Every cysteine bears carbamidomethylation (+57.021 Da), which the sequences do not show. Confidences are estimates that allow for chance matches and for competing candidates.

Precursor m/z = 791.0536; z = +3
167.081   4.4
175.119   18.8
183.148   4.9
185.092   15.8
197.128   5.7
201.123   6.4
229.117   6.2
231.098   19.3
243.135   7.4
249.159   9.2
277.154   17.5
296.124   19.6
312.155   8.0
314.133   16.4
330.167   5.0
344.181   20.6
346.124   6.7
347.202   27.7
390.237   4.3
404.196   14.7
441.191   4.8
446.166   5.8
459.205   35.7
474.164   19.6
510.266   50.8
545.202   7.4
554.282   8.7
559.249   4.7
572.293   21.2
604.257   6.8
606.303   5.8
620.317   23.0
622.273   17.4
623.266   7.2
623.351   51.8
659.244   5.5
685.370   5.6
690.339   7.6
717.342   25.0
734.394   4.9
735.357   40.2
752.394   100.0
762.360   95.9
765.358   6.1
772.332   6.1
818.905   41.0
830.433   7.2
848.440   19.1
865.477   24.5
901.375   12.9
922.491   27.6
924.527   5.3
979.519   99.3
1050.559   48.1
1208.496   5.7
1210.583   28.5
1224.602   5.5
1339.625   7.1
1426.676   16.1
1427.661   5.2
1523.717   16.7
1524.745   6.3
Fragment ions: 175.119: y1; 347.202: y3; 510.266: y4; 623.351: y5; 752.394: y6; 865.477: y7; 922.491: y8; 979.519: y9; 1050.559: y10; 1210.583: y11; 1339.625: y12; 1426.676: y13; 1523.717: y14; 762.360: y14²⁺; 818.905: y15²⁺; 229.117: b2; 330.167: b3; 459.205: b4; 572.293: b5; 735.357: b6; 848.440: b7; 312.155: b3-H2O; 554.282: b5-H2O; 717.342: b6-H2O; 830.433: b7-H2O; 201.123: a2; 167.081: int. PS-H2O; 185.092: int. PS; 231.098: int. TE; 243.135: int. EL; 249.159: int. LY-CO; 277.154: int. LY; 296.124: int. PSE-H2O; 314.133: int. PSE; 344.181: int. TEL; 346.124: int. DTE; 390.237: int. LYL; 474.164: int. PSEC; 545.202: int. PSECA
Sequence: LDTELYLPSECAGGIELYTAR, very high, 99%
Mass error: -1.0 ppm
Matched intensity: 85%
Backbone bonds with an ion: 18 of 20
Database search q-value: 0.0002
Precursor neutral mass: 2370.139 Da

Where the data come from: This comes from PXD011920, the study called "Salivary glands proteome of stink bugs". Proteolytic enzyme: trypsin. The instrument used was Q Exactive Plus.